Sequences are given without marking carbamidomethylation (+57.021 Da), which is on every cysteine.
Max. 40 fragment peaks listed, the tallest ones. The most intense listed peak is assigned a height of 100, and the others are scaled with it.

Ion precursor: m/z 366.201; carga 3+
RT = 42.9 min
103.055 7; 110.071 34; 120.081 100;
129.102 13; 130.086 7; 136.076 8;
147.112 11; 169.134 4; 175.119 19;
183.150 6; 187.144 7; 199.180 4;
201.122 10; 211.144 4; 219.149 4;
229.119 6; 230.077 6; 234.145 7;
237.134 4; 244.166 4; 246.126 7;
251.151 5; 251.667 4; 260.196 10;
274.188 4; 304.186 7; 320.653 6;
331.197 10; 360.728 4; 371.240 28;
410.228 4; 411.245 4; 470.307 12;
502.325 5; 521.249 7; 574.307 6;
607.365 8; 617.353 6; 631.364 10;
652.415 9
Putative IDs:
- FNDIHVPVR 99%
Modifications: none
Chemical formula: C50H77N15O13
Intensity explained: 59%
Bond coverage: 6 of 8
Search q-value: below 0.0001
Measured neutral mass: 1095.581 Da
Annotation: 120.08 = imm F; 110.07 = imm H; 371.24 = y3; 175.12 = y1; 470.31 = y4; 201.12 = int. DI-28; 607.37 = y5; 304.19 = y5^2; 229.12 = int. DI; 230.08 = int. ND; 251.15 = int. IH; 237.13 = int. HV; 360.73 = y6^2; 274.19 = y2

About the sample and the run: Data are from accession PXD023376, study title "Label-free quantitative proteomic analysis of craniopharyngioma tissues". The sample was prepared from Homo sapiens. Conditions of this sample: material: tumor tissue; clinical group: papillary craniopharyngioma. Digestion was done with trypsin. Note that the data were acquired on Q Exactive Plus with HCD fragmentation.